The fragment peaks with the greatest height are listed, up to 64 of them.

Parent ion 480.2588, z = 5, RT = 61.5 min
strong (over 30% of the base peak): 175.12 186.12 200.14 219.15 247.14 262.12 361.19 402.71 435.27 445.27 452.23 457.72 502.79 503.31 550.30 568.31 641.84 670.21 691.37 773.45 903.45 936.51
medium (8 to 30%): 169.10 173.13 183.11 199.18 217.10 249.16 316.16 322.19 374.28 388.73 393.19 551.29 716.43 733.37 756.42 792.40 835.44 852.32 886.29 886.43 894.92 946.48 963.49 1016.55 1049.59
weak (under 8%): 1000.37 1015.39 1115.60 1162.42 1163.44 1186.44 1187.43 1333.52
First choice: KGTHFNFAIVFMDLKRPGYR, strong
Modified residues: none; Formula: C112H169N31O26S; Precursor error: +0.0 ppm; Explained intensity: 36%; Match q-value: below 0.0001; Precursor neutral mass: 2396.258 Da
Explained peaks: 169.10 -> b2-NH3, 175.12 -> y1, 186.12 -> b2, 388.73 -> y6++, 445.27 -> y7++, 452.23 -> b8++, 502.79 -> y8++, 568.31 -> y9++, 641.84 -> y10++, 691.37 -> y11++, 903.45 -> b8, 1115.60 -> b10

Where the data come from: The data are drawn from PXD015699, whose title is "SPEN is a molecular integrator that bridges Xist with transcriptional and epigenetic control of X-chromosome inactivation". The sample was taken from Mus musculus. Sample details: material: nuclear extract; extract: GFP-trap immunoprecipitate. Digestion protease: trypsin. Spectra from Q Exactive HF-X, fragmentation method HCD.